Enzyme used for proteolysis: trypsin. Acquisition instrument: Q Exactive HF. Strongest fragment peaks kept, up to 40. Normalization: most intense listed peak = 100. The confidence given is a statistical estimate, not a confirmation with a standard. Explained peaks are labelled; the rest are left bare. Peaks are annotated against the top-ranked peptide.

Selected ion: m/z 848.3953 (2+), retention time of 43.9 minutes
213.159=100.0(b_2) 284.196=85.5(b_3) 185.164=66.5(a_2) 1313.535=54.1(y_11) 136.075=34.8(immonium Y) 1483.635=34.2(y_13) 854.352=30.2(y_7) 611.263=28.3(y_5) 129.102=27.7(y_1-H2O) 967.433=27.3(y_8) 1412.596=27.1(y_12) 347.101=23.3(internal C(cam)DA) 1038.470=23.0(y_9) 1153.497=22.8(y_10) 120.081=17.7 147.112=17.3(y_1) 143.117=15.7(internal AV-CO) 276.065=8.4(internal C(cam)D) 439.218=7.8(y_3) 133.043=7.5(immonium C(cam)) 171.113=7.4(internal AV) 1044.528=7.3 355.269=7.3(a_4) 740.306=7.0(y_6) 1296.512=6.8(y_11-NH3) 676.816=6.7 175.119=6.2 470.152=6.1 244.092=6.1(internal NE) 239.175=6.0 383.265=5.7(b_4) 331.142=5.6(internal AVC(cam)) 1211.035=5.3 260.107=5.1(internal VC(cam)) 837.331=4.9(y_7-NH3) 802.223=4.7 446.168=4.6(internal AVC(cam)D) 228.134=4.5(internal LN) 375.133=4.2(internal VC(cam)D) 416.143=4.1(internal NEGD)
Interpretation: VLAVC(cam)DALNEGDYEK 0.99
Precursor error: -3.6 ppm; Cleavages seen: 11 of 14; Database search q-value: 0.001; Neutral mass: 1694.776 Da